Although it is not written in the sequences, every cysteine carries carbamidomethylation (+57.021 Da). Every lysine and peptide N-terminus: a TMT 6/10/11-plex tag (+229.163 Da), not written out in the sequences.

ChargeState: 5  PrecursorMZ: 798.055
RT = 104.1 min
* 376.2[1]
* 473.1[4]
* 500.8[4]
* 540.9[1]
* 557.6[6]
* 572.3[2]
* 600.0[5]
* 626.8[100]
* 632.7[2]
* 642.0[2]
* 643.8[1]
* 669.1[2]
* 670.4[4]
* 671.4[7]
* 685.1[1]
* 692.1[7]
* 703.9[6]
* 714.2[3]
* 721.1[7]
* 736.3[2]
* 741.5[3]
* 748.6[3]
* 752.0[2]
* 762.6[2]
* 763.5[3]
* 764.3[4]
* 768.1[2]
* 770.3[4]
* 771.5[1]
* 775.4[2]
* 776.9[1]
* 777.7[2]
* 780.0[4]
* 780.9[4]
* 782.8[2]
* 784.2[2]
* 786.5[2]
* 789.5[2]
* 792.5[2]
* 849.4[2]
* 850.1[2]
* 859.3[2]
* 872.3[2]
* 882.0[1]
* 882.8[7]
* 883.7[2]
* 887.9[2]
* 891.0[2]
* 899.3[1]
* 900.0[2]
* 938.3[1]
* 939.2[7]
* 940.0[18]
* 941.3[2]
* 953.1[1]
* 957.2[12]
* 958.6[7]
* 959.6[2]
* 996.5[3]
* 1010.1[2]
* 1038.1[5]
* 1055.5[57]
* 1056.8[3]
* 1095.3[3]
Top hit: SQLITDIIDIVKDPVPPSEYKTEEDPK, 90%
Modified residues: only the fixed ones; Chemical formula: C169[13C]16H301N35[15N]4O56; Monoisotopic mass: 3985.2323 Da; Intensity explained: 26%; Cleavages seen: 3 of 26; Protein's organism: Mus musculus
Identified fragments:
  671.4 b4
  940.0 y12^2
  957.2 b13^2
  1055.5 b15^2

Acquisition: The sample comes from Mus musculus. The peptides result from digestion with trypsin. Fragmented using CID. Fragment tolerance: 0.5 m/z.